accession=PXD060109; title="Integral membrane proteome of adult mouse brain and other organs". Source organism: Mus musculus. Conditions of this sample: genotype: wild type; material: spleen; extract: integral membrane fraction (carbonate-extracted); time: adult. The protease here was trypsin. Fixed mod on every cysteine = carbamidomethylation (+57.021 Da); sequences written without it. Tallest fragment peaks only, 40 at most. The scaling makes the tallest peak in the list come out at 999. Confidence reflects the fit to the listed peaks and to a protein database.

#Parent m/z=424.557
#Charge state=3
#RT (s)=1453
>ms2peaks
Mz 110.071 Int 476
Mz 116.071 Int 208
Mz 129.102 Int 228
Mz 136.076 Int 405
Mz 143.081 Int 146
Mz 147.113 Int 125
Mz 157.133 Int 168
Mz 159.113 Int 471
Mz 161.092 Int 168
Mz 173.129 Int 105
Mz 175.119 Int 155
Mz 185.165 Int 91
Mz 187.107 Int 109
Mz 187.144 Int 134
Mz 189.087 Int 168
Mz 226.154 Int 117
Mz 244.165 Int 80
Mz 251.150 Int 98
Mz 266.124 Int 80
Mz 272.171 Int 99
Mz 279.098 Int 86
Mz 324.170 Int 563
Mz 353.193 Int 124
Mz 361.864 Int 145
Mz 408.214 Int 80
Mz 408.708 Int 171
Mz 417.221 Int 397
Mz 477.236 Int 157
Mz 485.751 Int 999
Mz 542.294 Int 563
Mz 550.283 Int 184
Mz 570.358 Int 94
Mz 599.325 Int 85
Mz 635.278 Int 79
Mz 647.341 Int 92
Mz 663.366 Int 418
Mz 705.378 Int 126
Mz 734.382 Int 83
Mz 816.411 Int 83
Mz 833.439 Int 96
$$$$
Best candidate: STIHQGYGRPR (confident)
Chemical formula: C54H86N20O16; Share of listed intensity explained: 61%; Cleavages seen: 6 of 10; Measured neutral mass: 1270.649 Da; Residues whose order the peaks leave open: S1-T2, G6-R9
Labelled peaks: 175.119 -> y1 | 272.171 -> y2 | 705.378 -> y6 | 353.193 -> y6(2+) | 833.439 -> y7 | 417.221 -> y7(2+) | 485.751 -> y8(2+) | 324.170 -> y8(3+) | 542.294 -> y9(2+) | 361.864 -> y9(3+) | 189.087 -> b2 | 816.411 -> y7-17 | 408.708 -> y7-17(2+) | 477.236 -> y8-17(2+) | 161.092 -> a2 | 251.150 -> int IH | 266.124 -> int HQ | 110.071 -> immonium H | 136.076 -> immonium Y